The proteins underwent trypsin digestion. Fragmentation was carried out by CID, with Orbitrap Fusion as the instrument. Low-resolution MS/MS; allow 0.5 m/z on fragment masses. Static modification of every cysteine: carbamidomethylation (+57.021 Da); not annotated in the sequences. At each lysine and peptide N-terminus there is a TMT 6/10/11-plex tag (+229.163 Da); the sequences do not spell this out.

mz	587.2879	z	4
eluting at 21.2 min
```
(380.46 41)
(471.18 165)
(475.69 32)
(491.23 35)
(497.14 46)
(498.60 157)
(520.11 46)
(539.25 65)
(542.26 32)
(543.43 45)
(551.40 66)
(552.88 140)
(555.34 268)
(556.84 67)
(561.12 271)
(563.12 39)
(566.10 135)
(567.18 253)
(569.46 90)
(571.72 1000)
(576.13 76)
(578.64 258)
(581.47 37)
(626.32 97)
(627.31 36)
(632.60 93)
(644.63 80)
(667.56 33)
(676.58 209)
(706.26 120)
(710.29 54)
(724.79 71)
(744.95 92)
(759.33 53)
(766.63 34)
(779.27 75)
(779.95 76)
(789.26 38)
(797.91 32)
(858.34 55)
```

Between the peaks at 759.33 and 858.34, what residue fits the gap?
The gap equals 99.01 and corresponds to valine (V), which has a residue mass of 99.07.

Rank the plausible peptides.
  GVTSNAVHPGNM(+15.99)M(+15.99)YSNIHR [99%]

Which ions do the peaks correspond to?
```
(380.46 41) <?>
(471.18 165) <?>
(475.69 32) <?>
(491.23 35) <?>
(497.14 46) <?>
(498.60 157) <b8++>
(520.11 46) <?>
(539.25 65) <y4>
(542.26 32) <?>
(543.43 45) <?>
(551.40 66) <?>
(552.88 140) <?>
(555.34 268) <?>
(556.84 67) <?>
(561.12 271) <?>
(563.12 39) <?>
(566.10 135) <?>
(567.18 253) <?>
(569.46 90) <?>
(571.72 1000) <?>
(576.13 76) <?>
(578.64 258) <?>
(581.47 37) <?>
(626.32 97) <y5>
(627.31 36) <y5 M+1>
(632.60 93) <b11++>
(644.63 80) <?>
(667.56 33) <?>
(676.58 209) <y11++>
(706.26 120) <b12++>
(710.29 54) <?>
(724.79 71) <?>
(744.95 92) <y12++>
(759.33 53) <b6>
(766.63 34) <?>
(779.27 75) <?>
(779.95 76) <?>
(789.26 38) <y6>
(797.91 32) <?>
(858.34 55) <b7>
```